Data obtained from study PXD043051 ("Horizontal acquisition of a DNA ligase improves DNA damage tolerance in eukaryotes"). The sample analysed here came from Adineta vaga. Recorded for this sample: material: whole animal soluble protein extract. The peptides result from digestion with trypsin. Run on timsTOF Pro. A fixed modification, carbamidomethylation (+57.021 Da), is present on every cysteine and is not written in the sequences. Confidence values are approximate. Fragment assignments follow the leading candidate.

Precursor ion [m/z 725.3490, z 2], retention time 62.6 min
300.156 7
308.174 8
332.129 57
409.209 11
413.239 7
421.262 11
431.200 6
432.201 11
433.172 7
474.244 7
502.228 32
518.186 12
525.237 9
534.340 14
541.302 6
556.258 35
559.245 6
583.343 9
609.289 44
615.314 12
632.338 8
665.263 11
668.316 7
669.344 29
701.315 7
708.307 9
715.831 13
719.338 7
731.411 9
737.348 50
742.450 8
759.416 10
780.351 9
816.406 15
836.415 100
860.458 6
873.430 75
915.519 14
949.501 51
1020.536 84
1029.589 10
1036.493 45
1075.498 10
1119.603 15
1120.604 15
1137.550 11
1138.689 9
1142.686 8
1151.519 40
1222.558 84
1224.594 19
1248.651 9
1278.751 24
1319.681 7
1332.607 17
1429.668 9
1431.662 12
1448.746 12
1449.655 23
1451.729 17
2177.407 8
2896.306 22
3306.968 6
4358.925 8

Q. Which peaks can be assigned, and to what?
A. y4 at 556.258 | b5-H2O at 559.245 | y5 at 669.344 | y6 at 816.406 | y7 at 873.430 | y8 at 1036.493 | y9 at 1151.519 | y10 at 1222.558 | y11-H2O at 1332.607

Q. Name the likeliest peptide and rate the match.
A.
1) VQADYGFLYMSR 99%
Likely interfering peptide: MAEVALVQAEFDK (2+, m/z 725.87): b3 at 332.129 | y3 at 409.209 | b4 at 431.200 | y5 at 609.289 | b6 at 615.314 | y6 at 737.348 | y7 at 836.415 | y8 at 949.501 | y9 at 1020.536 | y10 at 1119.603 | y11 at 1248.651 | y12 at 1319.681